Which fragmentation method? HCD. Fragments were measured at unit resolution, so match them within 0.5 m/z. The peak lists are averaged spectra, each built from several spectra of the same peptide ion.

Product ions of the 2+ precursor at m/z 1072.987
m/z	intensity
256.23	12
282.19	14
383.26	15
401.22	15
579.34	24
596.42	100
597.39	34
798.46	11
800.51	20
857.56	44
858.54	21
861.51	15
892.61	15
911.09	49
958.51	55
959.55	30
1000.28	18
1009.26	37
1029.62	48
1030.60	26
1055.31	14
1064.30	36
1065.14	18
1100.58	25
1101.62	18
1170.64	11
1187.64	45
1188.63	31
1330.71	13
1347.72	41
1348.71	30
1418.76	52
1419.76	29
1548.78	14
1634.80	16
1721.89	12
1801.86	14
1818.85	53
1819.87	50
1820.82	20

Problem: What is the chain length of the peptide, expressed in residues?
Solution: 22 residues in total.

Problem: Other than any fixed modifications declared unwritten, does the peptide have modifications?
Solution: Yes, specifically carbamidomethylation on C10.

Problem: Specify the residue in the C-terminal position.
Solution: Lysine, i.e. K.

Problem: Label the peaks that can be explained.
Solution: 596.42 = y5; 800.51 = y7; 857.56 = y8; 1029.62 = y10; 1100.58 = y11; 1187.64 = y12; 1347.72 = y13; 1418.76 = y14; 1634.80 = y16; 1721.89 = y17; 861.51 = y17++; 1818.85 = y18; 1009.26 = y20++; 798.46 = b9; 579.34 = y5-NH3; 1170.64 = y12-NH3; 1330.71 = y13-NH3; 1801.86 = y18-NH3; 958.51 = b10 or y9; 1000.28 = b21++ or y20-H2O++; 1064.30 = precursor-H2O++; 597.39 = y5 iso1; 858.54 = y8 iso1; 1030.60 = y10 iso1; 1101.62 = y11 iso1; 1188.63 = y12 iso1; 1348.71 = y13 iso1; 1419.76 = y14 iso1; 1819.87 = y18 iso1

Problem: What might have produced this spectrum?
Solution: AGPTPSSEAC[Carbamidomethyl]SAATGGFPNHTK
Confidence in the match: high
Runners-up: none

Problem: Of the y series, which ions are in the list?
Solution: y5, y7, y8, y10, y11, y12, y13, y14, y16, y17, y18 and y20.

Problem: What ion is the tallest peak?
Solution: The peak at m/z 596.42 is assigned to y5, which represents the last 5 residues (PNHTK), charge 1+.

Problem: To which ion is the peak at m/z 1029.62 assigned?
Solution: For m/z 1029.62, the assignment is y10: the last 10 residues (ATGGFPNHTK), charge 1+.